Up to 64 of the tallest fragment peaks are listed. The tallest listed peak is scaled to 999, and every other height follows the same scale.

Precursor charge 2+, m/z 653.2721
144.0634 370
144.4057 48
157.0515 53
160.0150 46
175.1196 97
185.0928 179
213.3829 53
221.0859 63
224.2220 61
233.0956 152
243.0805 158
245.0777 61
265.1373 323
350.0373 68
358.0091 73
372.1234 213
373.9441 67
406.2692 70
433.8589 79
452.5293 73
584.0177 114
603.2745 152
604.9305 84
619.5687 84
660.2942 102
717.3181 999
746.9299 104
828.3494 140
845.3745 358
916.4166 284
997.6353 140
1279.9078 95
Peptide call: EMEAQGGPSEDR (very high, 99%)
Modified residues: none
Chemical formula: C50H80N16O23S
Mass error: -0.5 ppm
Matched intensity: 58%
Bonds covered: 6 of 11
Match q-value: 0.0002
Protein's organism: Mus musculus
Residues the ladder does not order: E1-E3, P8-D11
Fragment ions: 175.1196 = y1; 185.0928 = int. PS; 233.0956 = a2; 243.0805 = b2-H2O; 245.0777 = int. ED; 372.1234 = b3-H2O; 603.2745 = y5; 660.2942 = y6; 717.3181 = y7; 828.3494 = y8-NH3; 845.3745 = y8; 916.4166 = y9

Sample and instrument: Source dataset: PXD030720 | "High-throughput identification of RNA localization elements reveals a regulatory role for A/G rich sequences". The origin of the sample is Mus musculus. Recorded for this sample: material: RNA pull-down eluate from differentiated neuronal cell lysate; extract: desthiobiotinylated RNA affinity purification. Protease used: trypsin. Acquired on Q Exactive HF. Fragments with a clear isotope pattern were recalculated as singly charged ions.